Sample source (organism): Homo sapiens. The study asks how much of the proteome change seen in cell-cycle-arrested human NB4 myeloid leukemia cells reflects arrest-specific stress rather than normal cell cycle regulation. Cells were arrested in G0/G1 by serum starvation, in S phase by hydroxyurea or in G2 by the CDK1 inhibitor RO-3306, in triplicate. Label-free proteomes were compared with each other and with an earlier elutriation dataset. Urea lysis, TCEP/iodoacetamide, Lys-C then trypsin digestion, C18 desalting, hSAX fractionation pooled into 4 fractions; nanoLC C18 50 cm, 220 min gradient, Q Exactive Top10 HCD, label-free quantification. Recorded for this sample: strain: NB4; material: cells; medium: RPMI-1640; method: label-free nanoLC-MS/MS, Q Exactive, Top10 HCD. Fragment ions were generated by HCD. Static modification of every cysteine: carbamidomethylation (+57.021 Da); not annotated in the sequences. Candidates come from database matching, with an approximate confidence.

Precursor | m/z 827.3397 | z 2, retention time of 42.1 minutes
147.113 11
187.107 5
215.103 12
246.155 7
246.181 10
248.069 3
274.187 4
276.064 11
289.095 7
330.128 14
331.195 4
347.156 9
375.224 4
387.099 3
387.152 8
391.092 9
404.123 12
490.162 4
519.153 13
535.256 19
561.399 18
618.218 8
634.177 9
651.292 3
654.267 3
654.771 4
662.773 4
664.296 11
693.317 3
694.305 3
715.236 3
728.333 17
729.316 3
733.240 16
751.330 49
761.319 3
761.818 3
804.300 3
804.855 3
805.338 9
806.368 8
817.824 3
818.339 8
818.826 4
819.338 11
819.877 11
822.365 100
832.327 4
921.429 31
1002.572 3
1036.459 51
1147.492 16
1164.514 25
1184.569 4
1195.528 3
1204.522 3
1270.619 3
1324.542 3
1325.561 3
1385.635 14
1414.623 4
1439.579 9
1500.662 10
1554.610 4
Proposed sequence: VDDCQDVASECEVK (99%)
Source protein: Thioredoxin (TXN, P10599) | Residues: 59-72 | Taxon: Homo sapiens | Residues whose order the peaks leave open: none
Fragment matches:
ion	m/z
y1 +K	147.113
y2 +V	246.181
y3 +E	375.224
y4 +C	535.256
y5 +E	664.296
y6 +S	751.330
y7 +A	822.365
y8 +V	921.429
y9 +D	1036.459
y10 +Q	1164.514
y11 +C	1324.542
y11^2	662.773
y12 +D	1439.579
y13 +D	1554.610
b2 +VD	215.103
b3 +D	330.128
b4 +C	490.162
b5 +Q	618.218
b6 +D	733.240
y7-NH3	805.338
y10-NH3	1147.492
y11-NH3^2	654.267
b6-H2O	715.236
a2	187.107
precursor-H2O^2	818.339
precursor-NH3^2	818.826
DC-CO internal	248.069
DC internal	276.064
CQ internal	289.095
DDC internal	391.092
DCQ internal	404.123
DDCQ internal	519.153
y11-NH3^2 iso1	654.771